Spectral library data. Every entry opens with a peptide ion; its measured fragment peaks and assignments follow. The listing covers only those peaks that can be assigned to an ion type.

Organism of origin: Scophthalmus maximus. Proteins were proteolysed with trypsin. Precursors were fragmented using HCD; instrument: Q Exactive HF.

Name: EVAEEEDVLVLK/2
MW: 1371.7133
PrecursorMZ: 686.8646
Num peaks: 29
129.102 22 y1-H2O
130.086 9 y1-NH3
147.113 24 y1
171.113 5 int(VA)
173.092 12 int(AE-CO)
201.088 37 int(AE)
201.123 100 a2
211.107 15 b2-H2O
229.118 34 b2
241.082 5 int(EE-H2O)
259.092 7 int(EE)
260.197 24 y2
282.144 16 b3-H2O
300.154 6 b3
330.128 6 int(AEE)
359.265 16 y3
411.186 5 b4-H2O
429.199 4 b4
472.349 19 y4
540.234 4 b5-H2O
563.804 4 y10-H2O++
571.413 10 y5
784.300 4 b7-H2O
815.489 29 y7
926.521 9 y8-H2O
944.530 58 y8
1055.564 9 y9-H2O
1073.576 32 y9
1144.610 73 y10
How sure: 99%

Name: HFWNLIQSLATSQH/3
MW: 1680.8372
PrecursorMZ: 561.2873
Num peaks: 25
110.072 20 immonium H
120.081 10 immonium F
156.076 27 y1
198.088 11 int(QS-H2O)
200.139 7 int(NL-CO)
201.123 25 int(SL)
216.099 7 int(QS)
228.136 10 int(NL)
242.150 8 int(IQ)
285.134 13 b2
371.168 8 y3
406.216 8 b6++
427.208 7 y8-H2O++
472.217 19 y4
525.247 7 y5-H2O
543.254 38 y5
585.258 48 b4
656.337 11 y6
670.348 16 a5
698.341 100 b5
743.362 31 y7
811.429 30 b6
854.402 18 y8-NH3
871.430 14 y8
1008.507 11 b8-H2O
How sure: 99%

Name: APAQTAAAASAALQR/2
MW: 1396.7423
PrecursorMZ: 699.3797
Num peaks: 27
141.102 37 a2
169.097 42 b2
175.119 17 y1
222.124 9 b3-H2O
240.134 21 b3
297.156 36 int(PAQ)
340.198 9 a4
368.193 30 b4
451.228 12 b5-H2O
469.242 20 b5
540.279 17 b6
558.339 9 y5
570.810 13 y12-H2O++
611.313 14 b7
645.368 35 y6
654.854 10 y14-H2O++
655.351 15 y14-NH3++
663.861 17 y14++
682.357 16 b8
690.378 24 parent-H2O++
716.405 51 y7
787.443 71 y8
858.479 90 y9
929.515 85 y10
1030.564 100 y11
1158.622 28 y12
1229.663 45 y13
How sure: 99%

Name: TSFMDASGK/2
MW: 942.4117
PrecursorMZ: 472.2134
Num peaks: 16
120.081 85 immonium F
129.102 49 y1-H2O
130.086 14 y1-NH3
147.113 41 y1
161.092 79 a2
186.124 12 y2-H2O
189.087 42 b2
204.135 15 y2
291.166 22 y3
318.146 13 b3-H2O
362.206 22 y4
394.141 8 int(FMD)
477.232 44 y5
608.269 84 y6
755.338 100 y7
842.370 29 y8
How sure: 99%